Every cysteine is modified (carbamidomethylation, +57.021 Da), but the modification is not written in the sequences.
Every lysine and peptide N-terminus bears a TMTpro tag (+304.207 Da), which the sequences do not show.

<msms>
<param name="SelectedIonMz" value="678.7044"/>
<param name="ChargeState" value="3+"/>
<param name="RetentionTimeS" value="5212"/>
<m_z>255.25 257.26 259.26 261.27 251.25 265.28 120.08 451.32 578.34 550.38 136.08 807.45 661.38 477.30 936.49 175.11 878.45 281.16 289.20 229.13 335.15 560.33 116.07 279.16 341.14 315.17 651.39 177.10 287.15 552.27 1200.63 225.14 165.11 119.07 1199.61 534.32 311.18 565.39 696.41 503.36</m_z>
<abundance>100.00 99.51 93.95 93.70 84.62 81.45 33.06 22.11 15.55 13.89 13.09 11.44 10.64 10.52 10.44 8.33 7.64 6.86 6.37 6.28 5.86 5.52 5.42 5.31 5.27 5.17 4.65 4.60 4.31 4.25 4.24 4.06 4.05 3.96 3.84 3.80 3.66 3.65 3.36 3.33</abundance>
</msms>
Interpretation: TATTQETDGFQVK
Confidence in the match: 99%
Error: -0.6 ppm
Matched intensity: 16%
Cleavages seen: 6 of 12
Protein: SWI/SNF related, matrix associated, actin dependent regulator of chromatin, subfamily d, member 1 (Smarcd1, A0A8C2LM53)
Stretches of unproven order: T1-A2, T4-Q5, T7-Q11
Annotation: 120.08 F immonium, 451.32 y1, 578.34 b3, 550.38 y2, 807.45 b5, 661.38 b4-18, 477.30 b2, 936.49 b6, 560.33 b3-18

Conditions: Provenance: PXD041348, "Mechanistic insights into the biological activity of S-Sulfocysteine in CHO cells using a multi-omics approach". The biological material was derived from Cricetulus griseus. Conditions of this sample: run type: fraction series; strain: CHO-K1 GS; material: cells; extract: tryptic peptides, high pH reversed-phase fraction; fraction: fraction 2. Enzyme: trypsin. Tandem mass spectra were obtained on timsTOF Pro.